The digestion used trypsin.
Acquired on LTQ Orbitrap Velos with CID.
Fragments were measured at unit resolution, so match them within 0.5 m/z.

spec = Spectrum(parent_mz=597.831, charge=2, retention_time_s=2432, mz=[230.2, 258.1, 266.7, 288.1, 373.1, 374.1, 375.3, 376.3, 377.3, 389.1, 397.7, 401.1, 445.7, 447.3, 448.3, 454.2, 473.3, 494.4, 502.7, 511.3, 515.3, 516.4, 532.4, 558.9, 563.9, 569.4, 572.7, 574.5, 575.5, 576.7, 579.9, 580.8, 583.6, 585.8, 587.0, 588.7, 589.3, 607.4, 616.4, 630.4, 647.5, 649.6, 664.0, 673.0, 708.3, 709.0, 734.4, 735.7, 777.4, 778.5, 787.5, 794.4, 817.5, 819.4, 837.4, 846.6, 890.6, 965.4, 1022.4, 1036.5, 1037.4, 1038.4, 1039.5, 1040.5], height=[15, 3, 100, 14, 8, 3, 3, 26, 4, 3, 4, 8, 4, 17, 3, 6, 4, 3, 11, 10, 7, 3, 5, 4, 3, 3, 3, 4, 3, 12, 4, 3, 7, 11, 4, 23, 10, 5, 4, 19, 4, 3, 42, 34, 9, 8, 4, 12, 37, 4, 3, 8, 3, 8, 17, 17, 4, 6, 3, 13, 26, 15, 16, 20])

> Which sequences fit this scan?
(+42.01)-MNIFDRK(+229.16) (confidence 99%)

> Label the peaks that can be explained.
y1 = 376.3; y2 = 532.4; y3 = 647.5; y4 = 794.4; y5(2+) = 454.2; y6(2+) = 511.3; b2 = 288.1; b3 = 401.1; b6 = 819.4; y2-17 = 515.3; y3-17 = 630.4; y4-17 = 777.4; y5-17 = 890.6; a3 = 373.1; prec-18(2+) = 588.7; y1 isotope = 377.3; y2-17 isotope = 516.4; y4-17 isotope = 778.5